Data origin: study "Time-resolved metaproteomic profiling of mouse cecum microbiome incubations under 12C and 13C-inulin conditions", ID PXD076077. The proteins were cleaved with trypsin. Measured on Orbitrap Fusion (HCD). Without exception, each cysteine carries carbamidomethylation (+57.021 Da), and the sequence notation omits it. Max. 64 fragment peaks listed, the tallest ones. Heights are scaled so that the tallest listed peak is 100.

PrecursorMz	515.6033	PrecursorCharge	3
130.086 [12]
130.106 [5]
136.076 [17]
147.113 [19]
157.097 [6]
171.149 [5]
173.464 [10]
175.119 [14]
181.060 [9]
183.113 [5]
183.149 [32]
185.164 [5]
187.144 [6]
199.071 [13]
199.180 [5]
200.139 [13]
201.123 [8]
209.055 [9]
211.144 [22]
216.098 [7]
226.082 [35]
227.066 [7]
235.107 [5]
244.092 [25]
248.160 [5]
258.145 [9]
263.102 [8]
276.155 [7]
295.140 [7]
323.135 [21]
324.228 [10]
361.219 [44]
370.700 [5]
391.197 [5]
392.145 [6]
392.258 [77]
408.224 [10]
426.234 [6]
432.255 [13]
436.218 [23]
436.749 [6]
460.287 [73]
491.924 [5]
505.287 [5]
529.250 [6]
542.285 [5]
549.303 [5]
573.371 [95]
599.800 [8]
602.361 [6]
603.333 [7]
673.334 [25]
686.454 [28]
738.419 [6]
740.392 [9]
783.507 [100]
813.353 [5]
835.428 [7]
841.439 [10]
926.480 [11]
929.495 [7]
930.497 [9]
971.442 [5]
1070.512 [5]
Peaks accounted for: y1 +K at 147.113, y2 +E at 276.155, y5 +DLV at 603.333, y6 +H at 740.392, y6^2+ at 370.700, y7 +T at 841.439, y9^2+ +EL at 542.285, y10^2+ +D at 599.800, y11^2+ +F at 673.334, y12^3+ +K at 491.924, b2 +AK at 200.139, b9^2+ at 529.250, y1-NH3 at 130.086, y2-H2O at 258.145, b2-NH3 at 183.113
Top hit: AKFDELTHDLVEK
Posterior probability: 90%
Chemical formula: C69H109N17O23; Calculated monoisotopic mass: 1543.7882 Da; Precursor mass error: -0.1 ppm; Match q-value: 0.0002; Measured neutral mass: 1543.788 Da; Residues whose order the peaks leave open: E5-L6, L10-V11